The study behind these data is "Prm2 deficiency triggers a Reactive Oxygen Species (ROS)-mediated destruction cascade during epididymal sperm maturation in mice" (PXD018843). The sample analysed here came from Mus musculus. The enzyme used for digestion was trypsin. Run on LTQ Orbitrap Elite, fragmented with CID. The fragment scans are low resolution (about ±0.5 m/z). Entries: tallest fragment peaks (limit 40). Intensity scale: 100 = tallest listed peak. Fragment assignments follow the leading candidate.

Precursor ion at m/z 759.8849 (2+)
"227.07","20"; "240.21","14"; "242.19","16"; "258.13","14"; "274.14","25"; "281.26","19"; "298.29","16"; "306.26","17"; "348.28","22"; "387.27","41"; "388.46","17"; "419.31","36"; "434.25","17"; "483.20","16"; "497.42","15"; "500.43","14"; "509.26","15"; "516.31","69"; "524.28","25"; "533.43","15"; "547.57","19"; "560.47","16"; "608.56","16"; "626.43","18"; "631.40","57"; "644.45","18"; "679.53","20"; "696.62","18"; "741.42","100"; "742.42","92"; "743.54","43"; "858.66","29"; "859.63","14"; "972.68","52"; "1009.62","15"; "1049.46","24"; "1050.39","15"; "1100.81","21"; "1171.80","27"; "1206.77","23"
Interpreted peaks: 274.14 -> y2; 348.28 -> b3; 387.27 -> y3; 419.31 -> b4; 516.31 -> y4; 547.57 -> b5; 631.40 -> y5; 644.45 -> b6-NH3; 858.66 -> y7; 859.63 -> y7 isotope; 972.68 -> y8; 1100.81 -> y9; 1171.80 -> y10
Possible peptides:
#1 LSM[Oxidation]AQNVQDELVR [99%]
Monoisotopic mass: 1517.7508 Da
Precursor mass error: +2.9 ppm
Backbone bonds with an ion: 8 of 12
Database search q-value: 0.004
Protein's organism: Mus musculus